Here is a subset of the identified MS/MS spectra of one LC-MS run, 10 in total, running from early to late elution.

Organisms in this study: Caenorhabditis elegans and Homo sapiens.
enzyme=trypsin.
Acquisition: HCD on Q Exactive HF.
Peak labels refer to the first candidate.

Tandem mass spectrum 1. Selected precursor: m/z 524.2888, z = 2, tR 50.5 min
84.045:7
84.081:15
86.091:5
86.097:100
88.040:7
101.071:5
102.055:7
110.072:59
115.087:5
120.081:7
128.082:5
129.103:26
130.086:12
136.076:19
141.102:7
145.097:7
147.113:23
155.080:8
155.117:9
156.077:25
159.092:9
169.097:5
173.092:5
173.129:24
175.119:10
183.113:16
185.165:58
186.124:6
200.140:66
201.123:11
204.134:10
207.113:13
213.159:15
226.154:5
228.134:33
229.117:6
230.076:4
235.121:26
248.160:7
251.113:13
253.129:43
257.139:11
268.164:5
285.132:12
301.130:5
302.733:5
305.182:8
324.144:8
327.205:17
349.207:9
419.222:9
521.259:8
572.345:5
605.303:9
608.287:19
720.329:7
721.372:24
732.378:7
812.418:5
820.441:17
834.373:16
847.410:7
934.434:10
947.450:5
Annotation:
y1 +K 147.113
y2 +T 248.160
y3 +T 349.207
y5 +GD 521.259
y6 +S 608.287
y7 +L 721.372
y8 +V 820.441
b2 +NL 228.134
b3 +V 327.205
y1-H2O 129.103
y1-NH3 130.086
a2 200.140
K-NH3 immonium 84.081
L/I immonium 86.097
D immonium 88.040
Proposed peptide: NLVLSGDTTK, probability 0.99
Mods: none
Precursor mass error: +2.2 ppm
Explained intensity: 39%
Neutral mass: 1046.563 Da

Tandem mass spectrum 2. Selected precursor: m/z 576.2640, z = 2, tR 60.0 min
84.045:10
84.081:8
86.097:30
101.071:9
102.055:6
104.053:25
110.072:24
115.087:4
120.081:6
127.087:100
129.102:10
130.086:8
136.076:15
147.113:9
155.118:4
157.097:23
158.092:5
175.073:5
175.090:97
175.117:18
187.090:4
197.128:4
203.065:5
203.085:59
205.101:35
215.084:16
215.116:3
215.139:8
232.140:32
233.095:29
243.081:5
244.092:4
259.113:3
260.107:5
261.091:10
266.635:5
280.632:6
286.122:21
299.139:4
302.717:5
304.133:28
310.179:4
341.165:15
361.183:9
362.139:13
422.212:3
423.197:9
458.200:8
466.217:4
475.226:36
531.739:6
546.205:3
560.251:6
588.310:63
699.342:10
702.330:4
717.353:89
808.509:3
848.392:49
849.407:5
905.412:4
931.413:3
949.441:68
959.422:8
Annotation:
y1 +R 175.117
y2 +G 232.140
y3 +E 361.183
y4 +N 475.226
y5 +I 588.310
y6 +E 717.353
y7 +M 848.392
y8 +T 949.441
b2 +AM 203.085
b3 +T 304.133
y1-NH3 158.092
y2-NH3 215.116
y4-NH3 458.200
y6-H2O 699.342
y8-H2O 2+ 466.217
y9-H2O 2+ 531.739
b3-H2O 286.122
b5-H2O 546.205
a2 175.090
internal-MT-CO 205.101
internal-MT-H2O 215.084
internal-MT 233.095
internal-ME-H2O 243.081
internal-NE 244.092
internal-ME 261.091
internal-TME 362.139
E-H2O immonium 84.045
L/I immonium 86.097
E immonium 102.055
M immonium 104.053
Proposed peptide: AMTMEINEGR, probability 0.99
Mods: none
Precursor mass error: +2.1 ppm
Explained intensity: 70%
Neutral mass: 1150.513 Da

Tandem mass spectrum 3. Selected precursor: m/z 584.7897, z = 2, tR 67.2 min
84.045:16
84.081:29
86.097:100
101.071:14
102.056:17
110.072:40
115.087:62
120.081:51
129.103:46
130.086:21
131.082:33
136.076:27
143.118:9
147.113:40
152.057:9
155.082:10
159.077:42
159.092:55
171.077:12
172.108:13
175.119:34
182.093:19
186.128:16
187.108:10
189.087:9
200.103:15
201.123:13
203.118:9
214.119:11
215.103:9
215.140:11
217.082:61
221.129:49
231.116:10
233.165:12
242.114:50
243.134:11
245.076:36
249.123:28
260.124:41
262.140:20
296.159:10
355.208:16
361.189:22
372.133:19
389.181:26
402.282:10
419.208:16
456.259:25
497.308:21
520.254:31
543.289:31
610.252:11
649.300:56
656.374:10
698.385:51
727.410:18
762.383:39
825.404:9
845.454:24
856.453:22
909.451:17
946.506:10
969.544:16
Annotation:
y1 +R 175.119
y3 +PM(ox) 419.208
y4 +T 520.254
y5 +E 649.300
y6 +I 762.383
y7 +F 909.451
b2 +SA 159.077
b3 +T 260.124
y3-CH4SO 355.208
y4-CH4SO 456.259
y6-CH4SO 698.385
y7-CH4SO 845.454
y8-CH4SO 946.506
b3-H2O 242.114
b4-H2O 389.181
a2 131.082
E-H2O immonium 84.045
L/I immonium 86.097
E immonium 102.056
F immonium 120.081
Proposed peptide: SATFIETPM(ox)R, probability 0.99
Mods: oxidation on M9
Precursor mass error: +4.6 ppm
Explained intensity: 43%
Neutral mass: 1167.565 Da

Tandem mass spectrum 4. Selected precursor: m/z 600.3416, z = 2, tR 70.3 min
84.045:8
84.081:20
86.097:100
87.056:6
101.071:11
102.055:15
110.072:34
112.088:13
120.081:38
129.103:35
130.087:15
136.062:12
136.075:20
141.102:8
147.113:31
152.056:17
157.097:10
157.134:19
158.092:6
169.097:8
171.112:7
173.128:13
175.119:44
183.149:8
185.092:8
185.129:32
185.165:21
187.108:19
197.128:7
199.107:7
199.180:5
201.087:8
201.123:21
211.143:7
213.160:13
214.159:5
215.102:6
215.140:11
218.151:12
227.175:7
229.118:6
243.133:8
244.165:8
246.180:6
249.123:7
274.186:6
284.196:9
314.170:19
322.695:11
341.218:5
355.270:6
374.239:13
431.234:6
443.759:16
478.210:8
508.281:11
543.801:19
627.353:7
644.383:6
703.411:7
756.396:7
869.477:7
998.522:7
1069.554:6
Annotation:
y1 +R 175.119
y5 644.383
y5 2+ 322.695
y7 2+ +LE 443.759
y8 2+ +E 508.281
y9 2+ +A 543.801
b2 +IA 185.129
b3 +E 314.170
y1-NH3 158.092
y5-NH3 627.353
y6-NH3 756.396
y8-NH3 998.522
y9-NH3 1069.554
a2 157.134
E-H2O immonium 84.045
L/I immonium 86.097
E immonium 102.055
R-NH3 immonium 112.088
Proposed peptide: IAELEAELRR, probability 0.99
Mods: none
Precursor mass error: +1.4 ppm
Explained intensity: 39%
Neutral mass: 1198.669 Da

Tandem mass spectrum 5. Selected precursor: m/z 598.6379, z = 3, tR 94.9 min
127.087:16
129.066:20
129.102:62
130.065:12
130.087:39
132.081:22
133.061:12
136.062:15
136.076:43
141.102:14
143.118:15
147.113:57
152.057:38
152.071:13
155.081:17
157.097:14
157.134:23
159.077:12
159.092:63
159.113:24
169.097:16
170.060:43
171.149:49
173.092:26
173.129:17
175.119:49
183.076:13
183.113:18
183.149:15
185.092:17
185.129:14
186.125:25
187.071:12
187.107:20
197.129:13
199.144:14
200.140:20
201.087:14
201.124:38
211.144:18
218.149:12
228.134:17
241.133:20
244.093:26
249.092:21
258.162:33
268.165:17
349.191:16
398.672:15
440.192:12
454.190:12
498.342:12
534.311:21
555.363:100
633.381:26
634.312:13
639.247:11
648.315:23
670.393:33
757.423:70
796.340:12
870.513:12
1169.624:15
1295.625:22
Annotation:
y1 +R 175.119
y4 +PLL 498.342
y5 +G 555.363
y6 +D 670.393
y7 +S 757.423
y8 +L 870.513
y11 +GNQ 1169.624
b7 796.340
b7 2+ 398.672
b8-NH3 2+ 454.190
a2 258.162
internal-GPL 268.165
W immonium 159.092
Proposed peptide: WVDSHGNQLSDGPLLR, probability 0.99
Mods: none
Precursor mass error: +3.5 ppm
Explained intensity: 29%
Neutral mass: 1792.892 Da

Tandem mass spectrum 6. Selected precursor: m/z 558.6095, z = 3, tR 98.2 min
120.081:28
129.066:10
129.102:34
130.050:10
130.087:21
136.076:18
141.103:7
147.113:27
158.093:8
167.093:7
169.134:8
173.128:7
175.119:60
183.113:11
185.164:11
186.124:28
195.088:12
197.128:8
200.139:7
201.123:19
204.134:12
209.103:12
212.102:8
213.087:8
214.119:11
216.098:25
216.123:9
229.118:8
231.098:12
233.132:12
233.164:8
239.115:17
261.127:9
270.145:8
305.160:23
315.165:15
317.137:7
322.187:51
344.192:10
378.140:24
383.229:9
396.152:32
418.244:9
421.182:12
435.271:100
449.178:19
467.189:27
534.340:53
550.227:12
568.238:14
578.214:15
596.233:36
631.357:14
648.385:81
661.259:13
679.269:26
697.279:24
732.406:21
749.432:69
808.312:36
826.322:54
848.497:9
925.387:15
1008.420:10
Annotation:
y1 +R 175.119
y2 +F 322.187
y3 +I 435.271
y4 +V 534.340
y5 +N 648.385
y6 +T 749.432
y7 +V 848.497
b3 +EEH 396.152
b4 +A 467.189
b5 +E 596.233
b6 +T 697.279
b7 +E 826.322
b8 +V 925.387
y1-NH3 158.093
y2-NH3 305.160
y3-NH3 418.244
y5-NH3 631.357
y6-NH3 732.406
b3-H2O 378.140
b4-H2O 449.178
b6-H2O 679.269
b7-H2O 808.312
b9-H2O 1008.420
a2 231.098
a5 568.238
internal-VT-CO 173.128
internal-VT-H2O 183.113
internal-NV-CO 186.124
internal-VT 201.123
internal-HA 209.103
internal-NV 214.119
internal-TN 216.098
internal-EV 229.118
internal-VTN 315.165
F immonium 120.081
Proposed peptide: EEHAETEVTNVIFR, probability 0.99
Mods: none
Precursor mass error: +0.6 ppm
Explained intensity: 74%
Neutral mass: 1672.807 Da

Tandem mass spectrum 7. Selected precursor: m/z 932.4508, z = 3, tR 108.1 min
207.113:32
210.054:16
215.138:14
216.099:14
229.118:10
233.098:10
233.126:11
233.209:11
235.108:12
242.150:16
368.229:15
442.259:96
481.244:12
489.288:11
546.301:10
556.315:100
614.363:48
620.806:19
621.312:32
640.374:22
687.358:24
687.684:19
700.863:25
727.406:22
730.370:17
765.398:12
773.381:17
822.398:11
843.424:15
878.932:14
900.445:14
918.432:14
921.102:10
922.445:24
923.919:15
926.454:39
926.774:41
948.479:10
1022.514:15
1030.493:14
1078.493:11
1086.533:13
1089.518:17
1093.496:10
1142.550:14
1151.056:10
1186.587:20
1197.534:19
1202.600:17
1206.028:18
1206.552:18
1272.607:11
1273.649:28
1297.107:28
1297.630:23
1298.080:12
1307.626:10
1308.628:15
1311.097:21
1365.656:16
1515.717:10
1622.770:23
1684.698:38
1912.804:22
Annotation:
y6 640.374
y7 +S 727.406
y8 2+ +R 442.259
y10 2+ +ID 556.315
y13 2+ +SSD 700.863
y15 2+ +NE 822.398
y16 2+ +L 878.932
b2 +SF 235.108
b14 1684.698
b16 +ID 1912.804
b18 2+ +RS 1078.493
b21 2+ +PAS 1206.028
b23 2+ +PL 1311.097
y3-NH3 368.229
y17-NH3 2+ 948.479
y19-NH3 2+ 1086.533
y20-NH3 2+ 1151.056
y22-NH3 2+ 1272.607
b21-NH3 2+ 1197.534
a2 207.113
prec-H2O 3+ 926.454
prec-NH3 3+ 926.774
internal-DI 229.118
internal-EFRL 546.301
Proposed peptide: SFNEEEFRLNESSDIDRSPASPLR, probability 0.90
Mods: none
Precursor mass error: +5.3 ppm
Explained intensity: 48%
Neutral mass: 2794.331 Da

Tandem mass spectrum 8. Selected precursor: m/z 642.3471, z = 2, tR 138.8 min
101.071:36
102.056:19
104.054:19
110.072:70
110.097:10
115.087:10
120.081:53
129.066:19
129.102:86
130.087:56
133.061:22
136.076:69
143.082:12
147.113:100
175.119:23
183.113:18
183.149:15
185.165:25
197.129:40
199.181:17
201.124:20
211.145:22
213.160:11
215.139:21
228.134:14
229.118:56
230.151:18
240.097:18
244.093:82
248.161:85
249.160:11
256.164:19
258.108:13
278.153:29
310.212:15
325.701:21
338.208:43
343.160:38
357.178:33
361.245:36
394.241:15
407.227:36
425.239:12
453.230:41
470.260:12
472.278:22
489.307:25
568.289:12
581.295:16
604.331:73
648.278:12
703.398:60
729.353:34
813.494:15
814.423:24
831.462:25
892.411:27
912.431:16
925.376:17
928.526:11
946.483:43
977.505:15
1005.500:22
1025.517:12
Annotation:
y1 +K 147.113
y2 +T 248.161
y3 +I 361.245
y4 +Q 489.307
y5 +D 604.331
y6 +V 703.398
y7 +Q 831.462
y8 +D 946.483
b3 +(pyro)-QLL 338.208
b4 +D 453.230
b5 +Q 581.295
y1-H2O 129.102
y1-NH3 130.087
y2-H2O 230.151
y4-NH3 472.278
y7-NH3 814.423
y7-H2O 2+ 407.227
a2 197.129
a3 310.212
a4 425.239
internal-DQV 343.160
internal-LDQ 357.178
internal-LLDQ 470.260
Q immonium 101.071
Proposed peptide: (pyro)-QLLDQVDQITK, probability 0.99
Mods: cyclisation to pyroglutamate on the N-terminus
Precursor mass error: +2.2 ppm
Explained intensity: 51%
Neutral mass: 1282.680 Da

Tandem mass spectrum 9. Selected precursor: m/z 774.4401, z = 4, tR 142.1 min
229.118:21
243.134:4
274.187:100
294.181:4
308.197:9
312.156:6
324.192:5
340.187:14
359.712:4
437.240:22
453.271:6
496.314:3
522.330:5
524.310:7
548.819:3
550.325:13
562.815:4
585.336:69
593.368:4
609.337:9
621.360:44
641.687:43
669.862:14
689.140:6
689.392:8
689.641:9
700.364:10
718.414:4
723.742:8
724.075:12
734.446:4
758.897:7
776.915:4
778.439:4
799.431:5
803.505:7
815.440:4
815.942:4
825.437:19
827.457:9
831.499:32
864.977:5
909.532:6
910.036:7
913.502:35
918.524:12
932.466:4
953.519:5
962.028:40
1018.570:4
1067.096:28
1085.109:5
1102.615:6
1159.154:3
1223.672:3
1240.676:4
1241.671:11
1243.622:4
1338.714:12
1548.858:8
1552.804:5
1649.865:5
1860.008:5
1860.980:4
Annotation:
y2 +VR 274.187
y5 +PVD 585.336
y6 +D 700.364
y7 +V 799.431
y13 2+ 758.897
y14 2+ +L 815.440
y15 2+ +V 864.977
y16 2+ +P 913.502
y16 3+ 609.337
y17 2+ +P 962.028
y17 3+ 641.687
y18 2+ +L 1018.570
y19 2+ +P 1067.096
y20 2+ +A 1102.615
y21 2+ +L 1159.154
y22 2+ +E 1223.672
y25 3+ +PPL 918.524
y25 4+ 689.140
b2 +EV 229.118
b7 778.439
y17-NH3 2+ 953.519
b3-H2O 324.192
internal-LE 243.134
internal-PPV 294.181
internal-LPP 308.197
internal-VDP 312.156
internal-PLE 340.187
internal-PPLE 437.240
internal-PLEL 453.271
internal-PLELA 524.310
internal-PPLEL 550.325
internal-PPLELA 621.360
y25 4+ 13C 689.392
y25 4+ 13C2 689.641
y14 2+ 13C 815.942
Proposed peptide: EVLPPLELAPLPPVLPREPTHVDPVDVR, probability 0.99
Mods: none
Precursor mass error: +2.8 ppm
Explained intensity: 73%
Neutral mass: 3093.731 Da

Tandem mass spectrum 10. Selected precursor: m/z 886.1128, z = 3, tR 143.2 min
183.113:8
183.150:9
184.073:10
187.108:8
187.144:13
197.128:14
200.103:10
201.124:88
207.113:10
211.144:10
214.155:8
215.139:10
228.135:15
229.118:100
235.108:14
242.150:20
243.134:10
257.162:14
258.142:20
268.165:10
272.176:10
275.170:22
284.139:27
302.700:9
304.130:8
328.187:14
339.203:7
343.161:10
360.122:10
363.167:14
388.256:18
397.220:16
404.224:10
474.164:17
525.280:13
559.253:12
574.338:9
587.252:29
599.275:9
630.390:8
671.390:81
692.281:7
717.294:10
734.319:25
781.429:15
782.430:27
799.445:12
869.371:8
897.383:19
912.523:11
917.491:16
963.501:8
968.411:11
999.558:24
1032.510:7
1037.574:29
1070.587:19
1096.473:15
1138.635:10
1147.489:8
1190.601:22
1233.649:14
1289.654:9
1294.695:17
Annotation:
y2 +QK 275.170
y3 +I 388.256
y4 +W 574.338
y5 +P 671.390
y6 +Q 799.445
y7 +I 912.523
y8 +S 999.558
y9 +A 1070.587
y10 +Y 1233.649
b2 +DL 229.118
b3 +V 328.187
y2-H2O 257.162
y2-NH3 258.142
y6-NH3 782.430
a2 201.124
internal-VP 197.128
internal-AQ 200.103
internal-YA-CO 207.113
internal-IQ-CO 214.155
internal-NL 228.135
internal-YA 235.108
internal-IQ 242.150
internal-PW 284.139
internal-IQP 339.203
internal-PDM(ox) 360.122
internal-YAQ 363.167
internal-PWI 397.220
internal-PDM(ox)N 474.164
internal-IQPW 525.280
internal-PDM(ox)NL 587.252
internal-PDM(ox)NLF 734.319
Proposed peptide: DLVPDM(ox)NLFYAQYASIQPWIQK, probability 0.99
Mods: oxidation on M6
Precursor mass error: +4.6 ppm
Explained intensity: 66%
Neutral mass: 2655.317 Da